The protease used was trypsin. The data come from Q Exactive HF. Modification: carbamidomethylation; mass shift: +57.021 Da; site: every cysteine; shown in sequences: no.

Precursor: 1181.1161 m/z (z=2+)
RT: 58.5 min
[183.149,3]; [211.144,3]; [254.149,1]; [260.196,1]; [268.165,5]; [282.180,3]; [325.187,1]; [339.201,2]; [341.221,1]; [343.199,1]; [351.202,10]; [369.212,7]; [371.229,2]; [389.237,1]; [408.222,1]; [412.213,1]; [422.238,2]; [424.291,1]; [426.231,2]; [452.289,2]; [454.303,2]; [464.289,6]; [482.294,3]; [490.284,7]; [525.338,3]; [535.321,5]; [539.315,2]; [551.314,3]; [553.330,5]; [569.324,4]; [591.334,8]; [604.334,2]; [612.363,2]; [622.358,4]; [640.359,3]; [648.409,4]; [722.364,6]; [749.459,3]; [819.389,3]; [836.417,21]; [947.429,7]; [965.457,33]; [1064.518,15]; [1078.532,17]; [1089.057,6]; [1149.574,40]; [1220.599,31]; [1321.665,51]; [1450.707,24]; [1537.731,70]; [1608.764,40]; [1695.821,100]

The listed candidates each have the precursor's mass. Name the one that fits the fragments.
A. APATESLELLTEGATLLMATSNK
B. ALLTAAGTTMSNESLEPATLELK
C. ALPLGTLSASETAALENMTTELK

The answer is ALPLGTLSASETAALENMTTELK, option C. Looking at matched b and y ions, we get 0 for A, 3 for B and 19 for C.

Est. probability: 0.99
Peaks accounted for: {"260.196": "y2", "389.237": "y3", "490.284": "y4", "591.334": "y5", "722.364": "y6", "836.417": "y7", "965.457": "y8", "1078.532": "y9", "1149.574": "y10", "1220.599": "y11", "1321.665": "y12", "1450.707": "y13", "1537.731": "y14", "1608.764": "y15", "1695.821": "y16", "1089.057": "y21(2+)", "282.180": "b3", "452.289": "b5", "553.330": "b6", "371.229": "y3-18", "819.389": "y7-17", "535.321": "b6-18", "648.409": "b7-18", "424.291": "a5", "525.338": "a6", "183.149": "internal-LP-28", "211.144": "internal-LP", "268.165": "internal-PLG", "369.212": "internal-PLGT", "482.294": "internal-PLGTL", "569.324": "internal-PLGTLS"}